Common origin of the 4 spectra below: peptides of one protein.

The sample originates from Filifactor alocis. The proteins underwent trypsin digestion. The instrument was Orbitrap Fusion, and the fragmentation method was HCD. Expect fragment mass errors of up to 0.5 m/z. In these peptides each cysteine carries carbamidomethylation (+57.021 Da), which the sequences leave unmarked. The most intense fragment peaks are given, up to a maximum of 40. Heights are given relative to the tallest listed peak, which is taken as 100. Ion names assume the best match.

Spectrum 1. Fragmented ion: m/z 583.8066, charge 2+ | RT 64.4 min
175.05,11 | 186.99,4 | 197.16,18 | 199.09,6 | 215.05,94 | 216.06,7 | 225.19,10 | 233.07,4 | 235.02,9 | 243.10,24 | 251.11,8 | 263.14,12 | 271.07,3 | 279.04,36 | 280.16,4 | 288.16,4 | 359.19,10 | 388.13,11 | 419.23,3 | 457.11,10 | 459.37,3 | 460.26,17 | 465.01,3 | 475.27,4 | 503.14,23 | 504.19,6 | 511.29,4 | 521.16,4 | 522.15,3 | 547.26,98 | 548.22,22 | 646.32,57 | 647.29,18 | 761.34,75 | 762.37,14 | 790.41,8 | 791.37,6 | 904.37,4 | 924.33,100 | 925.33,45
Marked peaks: 175.05 (y1) | 288.16 (y2) | 359.19 (y3) | 460.26 (y4) | 547.26 (y5) | 646.32 (y6) | 761.34 (y7) | 924.33 (y8) | 243.10 (b2) | 521.16 (b4) | 271.07 (y2-NH3) | 225.19 (b2-H2O) | 388.13 (b3-H2O) | 503.14 (b4-H2O) | 790.41 (b7-H2O) | 215.05 (a2) | 548.22 (y5 13C) | 647.29 (y6 13C) | 762.37 (y7 13C) | 925.33 (y8 13C)
Potential peptides:
  EIYDVSTALR: 99%

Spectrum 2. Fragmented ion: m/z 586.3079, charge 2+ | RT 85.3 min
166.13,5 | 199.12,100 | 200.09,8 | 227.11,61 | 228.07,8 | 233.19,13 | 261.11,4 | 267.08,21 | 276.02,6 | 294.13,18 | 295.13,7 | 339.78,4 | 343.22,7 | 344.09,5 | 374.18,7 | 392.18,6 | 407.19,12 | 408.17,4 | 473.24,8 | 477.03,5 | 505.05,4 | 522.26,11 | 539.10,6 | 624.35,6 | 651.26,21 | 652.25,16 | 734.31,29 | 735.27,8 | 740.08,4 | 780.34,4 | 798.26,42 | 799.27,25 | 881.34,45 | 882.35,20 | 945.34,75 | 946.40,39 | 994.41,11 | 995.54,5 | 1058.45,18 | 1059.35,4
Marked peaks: 294.13 (y2) | 407.19 (y3) | 522.26 (y4) | 651.26 (y5) | 798.26 (y6) | 945.34 (y7) | 473.24 (y7^2) | 1058.45 (y8) | 227.11 (b2) | 374.18 (b3) | 276.02 (y2-H2O) | 780.34 (y6-H2O) | 199.12 (a2) | 408.17 (y3 13C) | 799.27 (y6 13C) | 946.40 (y7 13C) | 1059.35 (y8 13C)
Potential peptides:
  ILFFEDLM[Oxidation]K: 99%

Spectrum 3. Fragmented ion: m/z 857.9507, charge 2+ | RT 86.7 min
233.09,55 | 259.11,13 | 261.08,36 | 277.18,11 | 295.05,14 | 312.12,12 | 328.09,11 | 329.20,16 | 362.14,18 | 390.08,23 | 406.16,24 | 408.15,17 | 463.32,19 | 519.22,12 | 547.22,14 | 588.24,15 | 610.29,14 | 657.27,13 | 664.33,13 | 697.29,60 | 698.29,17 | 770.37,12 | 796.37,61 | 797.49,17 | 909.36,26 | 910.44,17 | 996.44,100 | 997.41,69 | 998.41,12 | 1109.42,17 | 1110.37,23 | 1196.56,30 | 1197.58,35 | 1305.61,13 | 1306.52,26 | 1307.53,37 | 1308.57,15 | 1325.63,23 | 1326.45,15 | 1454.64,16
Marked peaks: 463.32 (y4) | 610.29 (y5) | 697.29 (y6) | 796.37 (y7) | 909.36 (y8) | 996.44 (y9) | 1109.42 (y10) | 1196.56 (y11) | 1325.63 (y12) | 1454.64 (y13) | 261.08 (b2) | 390.08 (b3) | 519.22 (b4) | 588.24 (b5-H2O) | 233.09 (a2) | 362.14 (y3 or a3) | 698.29 (y6 13C) | 797.49 (y7 13C) | 910.44 (y8 13C) | 997.41 (y9 13C) | 1326.45 (y12 13C)
Potential peptides:
  IFEESISIVSFTNTK: 99%

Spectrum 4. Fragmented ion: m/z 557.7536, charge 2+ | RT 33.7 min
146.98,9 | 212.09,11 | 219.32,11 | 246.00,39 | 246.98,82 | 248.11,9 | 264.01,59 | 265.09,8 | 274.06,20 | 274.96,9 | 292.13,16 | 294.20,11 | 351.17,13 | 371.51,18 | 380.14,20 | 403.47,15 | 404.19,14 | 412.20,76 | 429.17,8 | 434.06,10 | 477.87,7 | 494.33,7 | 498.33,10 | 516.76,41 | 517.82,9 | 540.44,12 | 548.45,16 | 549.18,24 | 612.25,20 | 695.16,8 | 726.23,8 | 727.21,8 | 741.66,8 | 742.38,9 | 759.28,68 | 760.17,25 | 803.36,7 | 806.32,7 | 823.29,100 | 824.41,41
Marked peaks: 146.98 (y1) | 294.20 (y2) | 351.17 (y3) | 498.33 (y4) | 612.25 (y5) | 726.23 (y6) | 823.29 (y7) | 412.20 (y7^2) | 292.13 (b2) | 806.32 (y7-NH3) | 274.06 (b2-H2O) | 803.36 (b7-H2O) | 264.01 (a2) | 824.41 (y7 13C)
Potential peptides:
  QYPNNFGM[Oxidation]K: 99%

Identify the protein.
Peptidase, M20/M25/M40 family (HMPREF0389_00450, D6GS93).

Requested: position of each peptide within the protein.
IFEESISIVSFTNTK (8-22), QYPNNFGMK (43-51), EIYDVSTALR (278-287), ILFFEDLMK (341-349).

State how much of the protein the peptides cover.
Of 537 residues, they cover 43 (8%).